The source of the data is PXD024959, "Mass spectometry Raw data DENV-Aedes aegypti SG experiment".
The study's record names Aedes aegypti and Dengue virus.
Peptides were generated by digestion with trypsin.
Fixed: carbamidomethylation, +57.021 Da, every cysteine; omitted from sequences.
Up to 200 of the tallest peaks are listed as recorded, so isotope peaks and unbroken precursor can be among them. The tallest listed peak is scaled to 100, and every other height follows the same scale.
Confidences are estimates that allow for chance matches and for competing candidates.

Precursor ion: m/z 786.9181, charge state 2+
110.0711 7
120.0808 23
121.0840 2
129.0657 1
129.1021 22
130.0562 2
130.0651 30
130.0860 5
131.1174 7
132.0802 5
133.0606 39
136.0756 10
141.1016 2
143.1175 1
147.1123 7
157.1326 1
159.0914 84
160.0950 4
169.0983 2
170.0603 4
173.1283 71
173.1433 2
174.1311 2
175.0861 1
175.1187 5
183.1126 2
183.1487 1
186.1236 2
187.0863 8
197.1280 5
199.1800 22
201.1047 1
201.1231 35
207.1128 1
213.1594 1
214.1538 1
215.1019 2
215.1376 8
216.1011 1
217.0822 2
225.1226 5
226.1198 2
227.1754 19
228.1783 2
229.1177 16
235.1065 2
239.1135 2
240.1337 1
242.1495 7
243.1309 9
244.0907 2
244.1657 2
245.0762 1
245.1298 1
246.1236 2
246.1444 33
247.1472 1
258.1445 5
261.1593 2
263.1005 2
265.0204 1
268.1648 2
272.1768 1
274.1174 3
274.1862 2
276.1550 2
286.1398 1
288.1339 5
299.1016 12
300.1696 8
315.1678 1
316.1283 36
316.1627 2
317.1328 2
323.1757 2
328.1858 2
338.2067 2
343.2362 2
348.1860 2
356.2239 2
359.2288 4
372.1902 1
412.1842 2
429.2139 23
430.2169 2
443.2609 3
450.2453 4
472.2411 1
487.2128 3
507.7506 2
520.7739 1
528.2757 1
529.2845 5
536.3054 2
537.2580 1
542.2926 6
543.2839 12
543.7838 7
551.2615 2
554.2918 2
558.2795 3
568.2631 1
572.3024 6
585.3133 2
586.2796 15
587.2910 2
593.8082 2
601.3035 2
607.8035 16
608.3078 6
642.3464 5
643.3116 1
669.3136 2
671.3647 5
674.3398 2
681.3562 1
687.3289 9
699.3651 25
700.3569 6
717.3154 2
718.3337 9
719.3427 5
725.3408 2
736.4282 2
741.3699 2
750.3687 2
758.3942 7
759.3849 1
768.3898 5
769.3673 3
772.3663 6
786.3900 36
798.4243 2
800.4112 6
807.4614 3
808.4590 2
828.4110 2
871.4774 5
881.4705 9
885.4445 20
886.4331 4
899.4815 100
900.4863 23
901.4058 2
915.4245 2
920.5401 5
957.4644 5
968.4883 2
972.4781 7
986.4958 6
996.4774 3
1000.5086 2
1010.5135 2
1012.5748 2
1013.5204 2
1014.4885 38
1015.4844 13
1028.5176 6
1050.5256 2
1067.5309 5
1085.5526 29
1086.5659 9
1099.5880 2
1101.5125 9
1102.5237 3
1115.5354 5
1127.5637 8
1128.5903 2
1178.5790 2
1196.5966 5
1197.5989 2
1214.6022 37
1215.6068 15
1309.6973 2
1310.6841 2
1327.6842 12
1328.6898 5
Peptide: TVGGKEDVIWELLN - 0.99
Theoretical neutral mass: 1571.8195 Da | Mass error: +1.3 ppm | Explained intensity: 56% | Bonds covered: 11 of 13 | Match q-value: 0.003 | Source protein: Serotransferrin (TF, Q29443) | Residues: 278-291 | Measured neutral mass: 1571.822 Da
Fragment annotation: b9 899.4815; W immonium 159.0914; a2 173.1283; y1 133.0606; b11 1214.6022; WE internal 316.1283; b2 201.1231; y2 246.1444; b10 1085.5526; b9 isotope 900.4863; IWE internal 429.2139; LL-CO internal 199.1800; LL internal 227.1754; b11²⁺ 607.8035; y2-NH3 229.1177; b11 isotope 1215.6068; b12 1327.6842; b10²⁺ 543.2839; b7 687.3289; b9-H2O 881.4705; IW internal 300.1696; b10²⁺ isotope 543.7838; b11²⁺ isotope 608.3078; b6 572.3024; IWEL internal 542.2926; b3 258.1445; b11-H2O 1196.5966; b12 isotope 1328.6898; WE-CO internal 288.1339; b8-H2O 768.3898; W immonium isotope 160.0950; y3 359.2288; b9²⁺ 450.2453; b5 443.2609; b8-NH3 769.3673; b11-H2O isotope 1197.5989; b6-H2O 554.2918; b2-H2O 183.1126; b7-H2O 669.3136; ED-CO internal 217.0822; GK internal 186.1236; DVI internal 328.1858; a2 isotope 174.1311; WE internal isotope 317.1328; IWE internal isotope 430.2169; DV internal 215.1019; LL internal isotope 228.1783; VI internal 213.1594; GGKE internal 372.1902; b4 315.1678; y2 isotope 247.1472; IW-CO internal 272.1768; b3-H2O 240.1337; KEDV internal 472.2411; ED internal 245.0762